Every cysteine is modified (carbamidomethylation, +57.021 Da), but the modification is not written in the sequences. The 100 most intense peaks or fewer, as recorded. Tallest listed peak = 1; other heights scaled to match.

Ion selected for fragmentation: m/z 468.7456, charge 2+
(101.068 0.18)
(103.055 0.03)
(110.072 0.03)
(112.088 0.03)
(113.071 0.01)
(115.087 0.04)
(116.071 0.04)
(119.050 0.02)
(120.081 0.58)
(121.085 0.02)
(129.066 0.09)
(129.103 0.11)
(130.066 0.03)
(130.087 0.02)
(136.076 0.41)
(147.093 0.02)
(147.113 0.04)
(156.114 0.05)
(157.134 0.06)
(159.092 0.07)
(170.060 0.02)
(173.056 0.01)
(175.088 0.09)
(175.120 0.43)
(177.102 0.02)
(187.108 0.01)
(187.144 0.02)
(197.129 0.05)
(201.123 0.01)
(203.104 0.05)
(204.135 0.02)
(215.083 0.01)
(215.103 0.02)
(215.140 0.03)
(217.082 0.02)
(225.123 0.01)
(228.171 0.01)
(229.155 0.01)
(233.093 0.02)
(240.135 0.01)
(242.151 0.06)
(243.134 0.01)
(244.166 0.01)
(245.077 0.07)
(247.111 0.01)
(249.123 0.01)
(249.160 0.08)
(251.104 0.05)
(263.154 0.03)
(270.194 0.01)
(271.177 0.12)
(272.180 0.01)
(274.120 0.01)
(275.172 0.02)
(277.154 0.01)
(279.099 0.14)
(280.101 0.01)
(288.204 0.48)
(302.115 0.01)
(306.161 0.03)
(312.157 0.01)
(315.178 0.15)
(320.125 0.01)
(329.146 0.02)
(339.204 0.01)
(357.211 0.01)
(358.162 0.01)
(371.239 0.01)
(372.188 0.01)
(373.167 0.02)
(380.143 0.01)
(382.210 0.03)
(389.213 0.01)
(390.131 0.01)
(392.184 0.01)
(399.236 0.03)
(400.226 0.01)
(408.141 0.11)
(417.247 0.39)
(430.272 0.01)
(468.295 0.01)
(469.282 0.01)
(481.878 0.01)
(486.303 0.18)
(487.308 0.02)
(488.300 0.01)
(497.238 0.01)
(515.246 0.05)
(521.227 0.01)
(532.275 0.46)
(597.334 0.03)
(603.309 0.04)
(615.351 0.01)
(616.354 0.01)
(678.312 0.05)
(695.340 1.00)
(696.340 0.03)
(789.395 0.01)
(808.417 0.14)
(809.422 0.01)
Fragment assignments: 175.12 y1, 288.20 y2, 417.25 y3, 532.28 y4, 695.34 y5, 808.42 y6, 129.07 b2, 242.15 b3, 270.19 y2-H2O, 271.18 y2-NH3, 399.24 y3-H2O, 515.25 y4-NH3, 678.31 y5-NH3, 215.14 int(EL-CO), 217.08 int(DE-CO), 225.12 int(EL-H2O), 243.13 int(EL), 245.08 int(DE), 249.16 int(IY-CO), 251.10 int(YD-CO), 277.15 int(IY), 279.10 int(YD), 358.16 int(DEL), 390.13 int(YDE-H2O), 392.18 int(IYD), 408.14 int(YDE), 521.23 int(IYDE), 112.09 R-NH3 immonium, 136.08 Y immonium, 272.18 y2-NH3 13C, 280.10 int(YD) 13C, 696.34 y5 13C, 809.42 y6 13C
Likeliest peptide: GAIYDELR
Certainty: near certain
PTMs: none
Calculated mass: 935.4712 Da
Precursor error: +5.8 ppm
Cleavages seen: 6 of 7
Neutral mass: 935.477 Da
Order not shown by the fragments: G1-A2

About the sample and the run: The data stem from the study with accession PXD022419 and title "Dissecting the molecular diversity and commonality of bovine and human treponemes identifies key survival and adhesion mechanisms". Sample details: material: cell pellet. Digestion of the proteins employed trypsin. Run on Q Exactive.